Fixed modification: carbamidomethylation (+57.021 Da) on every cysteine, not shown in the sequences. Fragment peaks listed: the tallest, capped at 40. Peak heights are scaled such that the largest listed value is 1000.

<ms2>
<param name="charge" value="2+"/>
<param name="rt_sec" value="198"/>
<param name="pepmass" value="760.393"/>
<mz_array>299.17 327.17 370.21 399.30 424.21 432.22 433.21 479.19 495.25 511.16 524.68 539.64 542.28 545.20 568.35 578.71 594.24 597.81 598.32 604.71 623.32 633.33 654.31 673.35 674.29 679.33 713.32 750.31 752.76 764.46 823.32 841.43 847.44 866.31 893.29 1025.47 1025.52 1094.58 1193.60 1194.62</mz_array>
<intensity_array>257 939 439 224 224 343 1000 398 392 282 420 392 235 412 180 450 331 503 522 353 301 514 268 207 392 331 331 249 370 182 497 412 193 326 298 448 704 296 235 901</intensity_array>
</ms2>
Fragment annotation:
| m/z | ion |
|---|---|
| 673.35 | y6 |
| 841.43 | y8 |
| 1025.52 | y10 |
| 1193.60 | y12 |
| 327.17 | b4 |
| 424.21 | b5 |
| 495.25 | b6 |
| 679.33 | b8 |
| 847.44 | b10 |
Best hit: PSAAPAPSPAPAQETK 0.75

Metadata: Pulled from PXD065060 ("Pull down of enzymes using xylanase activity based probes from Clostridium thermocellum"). Biological source: Acetivibrio thermocellus DSM 2360. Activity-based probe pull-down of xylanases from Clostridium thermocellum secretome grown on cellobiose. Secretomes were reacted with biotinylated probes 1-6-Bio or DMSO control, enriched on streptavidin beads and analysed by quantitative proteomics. Sample details: strain: DSM 2360; material: secretome; medium: MTC medium with cellobiose. Digestion of the proteins employed trypsin. The measurements were made on timsTOF HT.